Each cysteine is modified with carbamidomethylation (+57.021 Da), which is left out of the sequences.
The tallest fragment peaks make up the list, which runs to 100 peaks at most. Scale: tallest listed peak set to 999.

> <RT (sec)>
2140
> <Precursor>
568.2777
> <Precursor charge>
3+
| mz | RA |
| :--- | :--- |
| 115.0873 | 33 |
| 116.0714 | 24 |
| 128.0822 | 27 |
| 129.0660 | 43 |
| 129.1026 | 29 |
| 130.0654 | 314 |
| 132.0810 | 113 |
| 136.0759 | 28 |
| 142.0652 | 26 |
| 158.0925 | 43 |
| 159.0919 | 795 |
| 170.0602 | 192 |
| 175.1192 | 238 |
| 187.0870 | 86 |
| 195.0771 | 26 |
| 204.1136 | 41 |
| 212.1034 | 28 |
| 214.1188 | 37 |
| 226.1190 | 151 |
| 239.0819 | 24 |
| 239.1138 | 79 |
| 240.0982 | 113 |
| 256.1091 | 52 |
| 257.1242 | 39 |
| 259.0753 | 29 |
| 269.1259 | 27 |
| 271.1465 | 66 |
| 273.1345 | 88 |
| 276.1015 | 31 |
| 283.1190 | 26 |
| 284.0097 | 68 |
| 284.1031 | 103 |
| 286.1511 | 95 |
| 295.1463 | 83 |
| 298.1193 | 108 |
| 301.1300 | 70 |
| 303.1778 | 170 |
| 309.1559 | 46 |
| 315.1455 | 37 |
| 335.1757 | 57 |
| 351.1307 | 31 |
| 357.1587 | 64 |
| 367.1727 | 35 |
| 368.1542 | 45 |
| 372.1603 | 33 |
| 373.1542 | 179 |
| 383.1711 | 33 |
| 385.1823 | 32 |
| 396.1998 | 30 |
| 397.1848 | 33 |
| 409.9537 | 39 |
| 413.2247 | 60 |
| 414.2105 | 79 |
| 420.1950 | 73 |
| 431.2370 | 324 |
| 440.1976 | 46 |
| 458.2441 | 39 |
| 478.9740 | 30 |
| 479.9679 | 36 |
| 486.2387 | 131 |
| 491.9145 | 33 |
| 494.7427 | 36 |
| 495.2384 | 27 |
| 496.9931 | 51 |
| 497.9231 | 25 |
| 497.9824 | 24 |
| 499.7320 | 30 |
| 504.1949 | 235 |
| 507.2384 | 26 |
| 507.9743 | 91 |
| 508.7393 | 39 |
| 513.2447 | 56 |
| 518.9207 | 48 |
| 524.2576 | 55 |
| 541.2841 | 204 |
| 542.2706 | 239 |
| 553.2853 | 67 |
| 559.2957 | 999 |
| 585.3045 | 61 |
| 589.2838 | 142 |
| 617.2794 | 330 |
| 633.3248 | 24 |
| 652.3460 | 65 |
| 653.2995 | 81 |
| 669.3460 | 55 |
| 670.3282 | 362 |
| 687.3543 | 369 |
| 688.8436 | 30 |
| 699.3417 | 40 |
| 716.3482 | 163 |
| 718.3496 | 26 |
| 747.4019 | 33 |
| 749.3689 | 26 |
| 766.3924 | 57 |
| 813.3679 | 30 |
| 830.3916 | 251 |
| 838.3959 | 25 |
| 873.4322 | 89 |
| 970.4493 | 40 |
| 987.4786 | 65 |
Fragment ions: 158.09: y1-NH3 | 159.09: imm. W | 175.12: y1 | 214.12: int(VN) | 226.12: int(PQ) | 257.12: int(QQ) | 273.13: int(NW-CO) | 286.15: y2-NH3 | 301.13: int(NW) | 303.18: y2 | 309.16: b3-CH4SO | 315.15: int(WQ) | 357.16: int(PQM) | 373.15: b3 | 385.18: int(QQQ) | 413.22: y3-H2O | 414.21: y3-NH3 | 431.24: y3 | 440.20: b4-CH4SO | 458.24: int(MIVN) | 504.19: b4 | 513.24: int(QQQQ) | 541.28: y4-H2O | 542.27: y4-NH3 | 553.29: b5-CH4SO | 559.30: y4 | 589.28: a5 | 617.28: b5 | 652.35: b6-CH4SO | 670.33: y5-NH3 | 687.35: y5 | 716.35: b6 | 766.39: b7-CH4SO | 813.37: b7-NH3 | 830.39: b7 | 873.43: y6 | 970.45: y7-NH3 | 987.48: y7
Proposed peptides:
- M(ox)PQMIVNWQQQQR, 65%
- MPQM(ox)IVNWQQQQR, 35%
Same sequence; the site is what is uncertain.

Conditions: The sample analysed here came from Homo sapiens. Proteolytic enzyme: trypsin. Fragmentation: HCD.